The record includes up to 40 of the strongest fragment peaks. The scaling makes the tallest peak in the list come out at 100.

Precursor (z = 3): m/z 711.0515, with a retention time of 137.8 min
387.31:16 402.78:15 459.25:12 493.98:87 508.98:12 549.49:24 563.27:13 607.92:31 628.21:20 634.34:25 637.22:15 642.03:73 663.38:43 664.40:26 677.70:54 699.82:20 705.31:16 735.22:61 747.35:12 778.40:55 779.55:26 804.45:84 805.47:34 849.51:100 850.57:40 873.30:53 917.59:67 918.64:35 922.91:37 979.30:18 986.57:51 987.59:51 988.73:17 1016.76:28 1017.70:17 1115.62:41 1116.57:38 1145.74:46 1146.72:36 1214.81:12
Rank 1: (+229.16)-GFEALGLVEHADFEVLR [firm]
Mods: a TMT 6/10/11-plex tag on the N-terminus | Elemental formula: C95[13C]4H152N23[15N]O28 | Theoretical neutral mass: 2130.1312 Da | Matched intensity: 86% | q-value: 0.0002 | Observed mass: 2130.133 Da | Residues the ladder does not order: G1-E3, F13-E14, V15-L16
Labelled peaks: {"y3": 387.31, "b6^2": 402.78, "y8^2": 493.98, "b8^2": 508.98, "y9-18^2": 549.49, "b3": 563.27, "y10^2": 607.92, "b4": 634.34, "b10^2": 642.03, "y5": 663.38, "b11^2": 677.70, "precursor-18^3": 705.31, "b12^2": 735.22, "b5": 747.35, "y6": 778.40, "y6 isotope": 779.55, "b6": 804.45, "b6 isotope": 805.47, "y7": 849.51, "y7 isotope": 850.57, "b14^2": 873.30, "b7": 917.59, "b7 isotope": 918.64, "y16^2 or b15^2": 922.91, "b16^2": 979.30, "y8": 986.57, "b8": 1016.76, "b8 isotope": 1017.70, "y9": 1115.62, "b9": 1145.74, "b9 isotope": 1146.72, "y10": 1214.81}

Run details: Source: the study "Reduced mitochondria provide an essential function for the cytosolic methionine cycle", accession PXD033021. Sample from Paratrimastix pyriformis. Sample details: material: cells; tmt channels: differential centrifugation subcellular fractions (LOPIT). The enzyme used for digestion was trypsin. The spectra come from Orbitrap Fusion, and fragmentation was by CID. Fragments were measured at unit resolution, so match them within 0.5 m/z.